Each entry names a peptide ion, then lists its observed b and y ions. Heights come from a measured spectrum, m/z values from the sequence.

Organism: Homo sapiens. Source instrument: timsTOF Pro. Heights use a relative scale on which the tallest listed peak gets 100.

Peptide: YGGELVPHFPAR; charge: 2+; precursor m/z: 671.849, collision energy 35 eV
(221.092;14) b2
(246.156;4) y2
(278.114;20) b3
(343.209;25) y3
(407.156;32) b4
(490.277;4) y4
(520.240;12) b5
(619.309;6) b6
(627.336;6) y5
(724.389;100) y6
(823.457;4) y7
(853.420;3) b8
(936.541;7) y8
(1000.489;1) b9
(1065.584;3) y9
(1122.605;6) y10
(1179.627;4) y11

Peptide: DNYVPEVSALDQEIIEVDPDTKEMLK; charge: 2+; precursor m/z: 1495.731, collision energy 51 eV
(230.077;77) b2
(393.140;71) b3
(492.209;79) b4
(749.423;100) y6
(817.373;62) b7
(904.405;59) b8
(961.502;34) y8
(1076.529;16) y9
(1686.822;16) b15

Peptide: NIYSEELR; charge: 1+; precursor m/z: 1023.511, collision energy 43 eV
(417.246;57) y3
(607.272;100) b5
(633.320;61) y5
(736.315;62) b6
(849.399;79) b7